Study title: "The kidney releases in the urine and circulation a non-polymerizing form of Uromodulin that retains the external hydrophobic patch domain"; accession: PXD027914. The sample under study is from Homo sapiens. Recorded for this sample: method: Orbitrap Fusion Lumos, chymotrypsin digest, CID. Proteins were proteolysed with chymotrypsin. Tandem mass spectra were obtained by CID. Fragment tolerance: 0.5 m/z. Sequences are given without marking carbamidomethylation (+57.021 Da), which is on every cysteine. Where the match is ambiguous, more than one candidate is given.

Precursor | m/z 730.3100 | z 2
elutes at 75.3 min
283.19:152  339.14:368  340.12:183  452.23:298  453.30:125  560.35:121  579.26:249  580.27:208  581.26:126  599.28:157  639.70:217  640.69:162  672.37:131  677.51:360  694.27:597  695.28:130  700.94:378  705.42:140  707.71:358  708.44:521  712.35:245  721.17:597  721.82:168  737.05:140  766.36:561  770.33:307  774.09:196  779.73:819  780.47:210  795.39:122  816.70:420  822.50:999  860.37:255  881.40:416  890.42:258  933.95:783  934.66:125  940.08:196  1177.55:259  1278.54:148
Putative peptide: TMTNMDPVDTATY
Conf.: 0.90
Runners-up: none
Modifications: none | Calculated monoisotopic mass: 1458.6007 Da | Precursor error: +3.3 ppm | Bond coverage: 5 of 12 | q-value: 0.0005 | Order taken from the database: T1-M5, P7-V8, D9-A11
What each peak is: precursor-H2O^2 721.17, b6 694.27, y7 766.36, y8 881.40, b11 1177.55, b8 890.42, b5 579.26, y2 283.19, b12 1278.54, b6+i 695.28